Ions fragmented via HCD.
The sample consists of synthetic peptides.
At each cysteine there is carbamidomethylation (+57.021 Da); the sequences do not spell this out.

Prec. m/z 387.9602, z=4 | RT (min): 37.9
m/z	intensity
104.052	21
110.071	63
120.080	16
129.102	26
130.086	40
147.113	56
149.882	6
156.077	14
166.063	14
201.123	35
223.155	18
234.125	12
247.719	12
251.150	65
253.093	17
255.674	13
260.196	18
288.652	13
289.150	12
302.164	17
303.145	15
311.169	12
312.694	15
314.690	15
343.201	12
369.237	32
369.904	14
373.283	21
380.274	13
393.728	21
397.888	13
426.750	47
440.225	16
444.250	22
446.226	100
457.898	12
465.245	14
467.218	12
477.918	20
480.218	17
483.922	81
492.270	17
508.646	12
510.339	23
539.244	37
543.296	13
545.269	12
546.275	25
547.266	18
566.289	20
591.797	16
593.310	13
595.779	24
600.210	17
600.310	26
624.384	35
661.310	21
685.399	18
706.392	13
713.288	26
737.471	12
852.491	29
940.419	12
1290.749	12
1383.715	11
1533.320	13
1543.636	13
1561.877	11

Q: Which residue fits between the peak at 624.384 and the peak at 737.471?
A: The observed gap, 113.087, agrees with the residue mass of leucine or isoleucine (L/I), 113.084.

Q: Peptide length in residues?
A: 13 residues in total.

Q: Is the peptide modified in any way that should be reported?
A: No, none to report.

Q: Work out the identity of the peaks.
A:
147.11: y1
260.20: y2
373.28: y3
510.34: y4
255.67: y4^2+
624.38: y5
312.69: y5^2+
737.47: y6
369.24: y6^2+
852.49: y7
426.75: y7^2+
492.27: y8^2+
600.31: y10^2+
446.23: y11^3+
483.92: y12^3+
465.25: b4
566.29: b5
129.10: y1-18
130.09: y1-17
591.80: y10-17^2+
223.16: internal LH-28
251.15: internal LH
253.09: internal HD
480.22: internal DLNH
104.05: immonium M
110.07: immonium H

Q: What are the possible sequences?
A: VLHDTMDLNHLLK
Confidence: 0.99

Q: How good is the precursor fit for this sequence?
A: theoretical_mz=387.9605; error=-0.8 ppm.

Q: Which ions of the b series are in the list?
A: b4 and b5.

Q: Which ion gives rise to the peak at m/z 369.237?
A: The peak at m/z 369.237 is y6^2+: the last 6 residues (LNHLLK), charge 2+.

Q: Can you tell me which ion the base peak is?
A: m/z 446.226 is identified as y11^3+, representing the last 11 residues (HDTMDLNHLLK), charge 3+.